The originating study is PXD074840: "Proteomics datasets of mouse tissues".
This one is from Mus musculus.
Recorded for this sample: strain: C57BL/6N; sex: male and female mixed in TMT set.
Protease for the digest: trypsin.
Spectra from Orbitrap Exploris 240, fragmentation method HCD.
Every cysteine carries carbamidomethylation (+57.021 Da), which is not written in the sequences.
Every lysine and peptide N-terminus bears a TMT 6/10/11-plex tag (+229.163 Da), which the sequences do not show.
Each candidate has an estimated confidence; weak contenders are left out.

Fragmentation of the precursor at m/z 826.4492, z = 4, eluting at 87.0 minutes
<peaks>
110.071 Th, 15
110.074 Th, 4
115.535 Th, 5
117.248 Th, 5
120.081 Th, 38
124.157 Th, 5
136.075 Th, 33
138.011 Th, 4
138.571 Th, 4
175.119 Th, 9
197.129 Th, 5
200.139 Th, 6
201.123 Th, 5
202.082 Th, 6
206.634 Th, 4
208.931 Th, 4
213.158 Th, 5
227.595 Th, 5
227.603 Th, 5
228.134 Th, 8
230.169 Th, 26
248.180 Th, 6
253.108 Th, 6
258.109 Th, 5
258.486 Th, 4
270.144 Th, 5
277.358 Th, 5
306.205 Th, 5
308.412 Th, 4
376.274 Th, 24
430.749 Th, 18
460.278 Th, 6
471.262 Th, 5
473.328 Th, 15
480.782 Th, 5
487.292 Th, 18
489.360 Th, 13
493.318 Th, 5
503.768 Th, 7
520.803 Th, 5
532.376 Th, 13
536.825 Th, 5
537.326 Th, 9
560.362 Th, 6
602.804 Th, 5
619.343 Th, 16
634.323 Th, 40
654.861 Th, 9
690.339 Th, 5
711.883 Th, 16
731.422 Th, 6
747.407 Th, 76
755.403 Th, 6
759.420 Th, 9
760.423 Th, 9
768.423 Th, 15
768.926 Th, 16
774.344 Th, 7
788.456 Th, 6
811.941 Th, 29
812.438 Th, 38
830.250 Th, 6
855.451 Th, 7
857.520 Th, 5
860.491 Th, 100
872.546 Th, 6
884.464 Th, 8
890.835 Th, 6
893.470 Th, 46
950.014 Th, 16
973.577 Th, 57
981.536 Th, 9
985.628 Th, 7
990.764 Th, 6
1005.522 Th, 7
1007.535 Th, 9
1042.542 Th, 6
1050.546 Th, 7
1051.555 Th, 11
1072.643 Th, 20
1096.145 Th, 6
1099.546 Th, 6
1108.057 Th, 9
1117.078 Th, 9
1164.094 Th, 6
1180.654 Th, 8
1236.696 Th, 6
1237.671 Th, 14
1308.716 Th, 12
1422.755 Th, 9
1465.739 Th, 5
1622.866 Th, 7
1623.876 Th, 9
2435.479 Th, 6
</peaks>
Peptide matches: {"TTSDLLLVMSNLYSLNAGSLTMSEKR": 0.99}
Modifications: only the fixed ones; Precursor error: +0.3 ppm; Share of listed intensity explained: 60%; Bond coverage: 16 of 25; Protein's organism: Mus musculus
Peak assignments: imm. Y at 136.075 | y1 at 175.119 | NL-CO internal at 200.139 | SL internal at 201.123 | SN internal at 202.082 | LV internal at 213.158 | NL internal at 228.134 | tag ion at 230.169 | y2 at 532.376 | y9^2 at 619.343 | b4 at 634.323 | y10^2 at 654.861 | y11^2 at 711.883 | y4-NH3 at 731.422 | b5 at 747.407 | y12-H2O^2 at 759.420 | y12^2 at 768.423 | y12^2+i at 768.926 | y13^2 at 811.941 | y13^2+i at 812.438 | b6 at 860.491 | y14-H2O^2 at 884.464 | y14^2 at 893.470 | y15^2 at 950.014 | b7 at 973.577 | y17^2 at 1050.546 | b8 at 1072.643 | y8 at 1180.654 | y9 at 1237.671 | y10 at 1308.716 | y11 at 1422.755 | y13 at 1622.866 | y13+i at 1623.876